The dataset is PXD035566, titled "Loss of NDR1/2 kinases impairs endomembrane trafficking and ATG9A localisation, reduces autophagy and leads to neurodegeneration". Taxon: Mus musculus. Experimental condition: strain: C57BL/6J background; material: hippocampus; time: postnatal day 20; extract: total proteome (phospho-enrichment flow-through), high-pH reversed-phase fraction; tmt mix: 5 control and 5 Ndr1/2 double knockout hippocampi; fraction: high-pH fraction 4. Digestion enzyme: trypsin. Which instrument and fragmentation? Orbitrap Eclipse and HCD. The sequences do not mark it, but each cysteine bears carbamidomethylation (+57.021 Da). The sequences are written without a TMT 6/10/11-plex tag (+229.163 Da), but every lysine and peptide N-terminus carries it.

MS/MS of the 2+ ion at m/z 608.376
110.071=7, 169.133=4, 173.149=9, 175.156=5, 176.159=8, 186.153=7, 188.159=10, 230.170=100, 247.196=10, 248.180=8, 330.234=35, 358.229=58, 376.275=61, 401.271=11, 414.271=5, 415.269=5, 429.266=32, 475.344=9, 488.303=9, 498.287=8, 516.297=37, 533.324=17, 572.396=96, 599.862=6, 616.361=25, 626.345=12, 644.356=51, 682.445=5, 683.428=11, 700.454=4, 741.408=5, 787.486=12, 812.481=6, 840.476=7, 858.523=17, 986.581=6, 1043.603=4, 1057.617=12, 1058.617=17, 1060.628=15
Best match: QASQPVK
Match probability: 0.99
Competing matches: n/a
Monoisotopic mass: 1214.7389 Da
Explained intensity: 81%
Bond coverage: 6 of 6
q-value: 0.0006
Species: Mus musculus
Order taken from the database: none
Assigned peaks:
  230.170 whole tag
  330.234 a1
  358.229 b1
  376.275 y1
  401.271 a2
  429.266 b2
  475.344 y2
  488.303 a3
  498.287 b3-H2O
  516.297 b3
  572.396 y3
  599.862 prec-NH3++
  616.361 a4
  626.345 b4-H2O
  644.356 b4
  682.445 y4-H2O
  683.428 y4-NH3
  700.454 y4
  741.408 b5
  787.486 y5
  812.481 a6
  840.476 b6
  858.523 y6